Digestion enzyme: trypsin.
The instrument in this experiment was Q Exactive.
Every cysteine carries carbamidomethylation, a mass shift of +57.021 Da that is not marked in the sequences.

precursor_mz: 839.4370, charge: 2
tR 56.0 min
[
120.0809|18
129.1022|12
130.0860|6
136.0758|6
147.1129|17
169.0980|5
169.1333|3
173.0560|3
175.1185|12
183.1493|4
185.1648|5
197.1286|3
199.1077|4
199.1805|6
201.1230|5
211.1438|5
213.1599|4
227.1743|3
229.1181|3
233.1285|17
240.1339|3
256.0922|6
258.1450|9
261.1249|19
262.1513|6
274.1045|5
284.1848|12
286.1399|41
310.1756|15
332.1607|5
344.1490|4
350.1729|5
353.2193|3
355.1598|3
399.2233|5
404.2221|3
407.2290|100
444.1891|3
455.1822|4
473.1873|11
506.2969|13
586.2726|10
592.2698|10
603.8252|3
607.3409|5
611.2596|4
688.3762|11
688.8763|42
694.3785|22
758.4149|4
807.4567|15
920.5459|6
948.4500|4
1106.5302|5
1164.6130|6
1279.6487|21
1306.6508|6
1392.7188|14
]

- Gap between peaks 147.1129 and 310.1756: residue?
  Peak-to-peak difference 163.0627; matches tyrosine (Y), residue mass 163.0633.

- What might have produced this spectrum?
  GDILDDELLSTVPYK
Chance of being right: 0.90
Not ruled out: none

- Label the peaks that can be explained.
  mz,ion
129.1022,y1-H2O
130.0860,y1-NH3
136.0758,immonium Y
147.1129,y1
169.1333,internal VP-CO
173.0560,b2
197.1286,internal VP
199.1805,internal IL-CO
201.1230,internal LS
227.1743,internal IL
229.1181,internal DI
233.1285,internal PY-CO
258.1450,a3
261.1249,internal PY
286.1399,b3
310.1756,y2
399.2233,b4
407.2290,y3
473.1873,internal LDDE
506.2969,y4
607.3409,y5
694.3785,y6
807.4567,y7
920.5459,y8
1164.6130,y10
1279.6487,y11
1392.7188,y12

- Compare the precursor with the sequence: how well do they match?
  The calculated value is m/z 839.4327, and the resulting error is +5.1 ppm.

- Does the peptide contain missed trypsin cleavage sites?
  Missed cleavages: none.

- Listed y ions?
  y1, y2, y3, y4, y5, y6, y7, y8, y10, y11 and y12.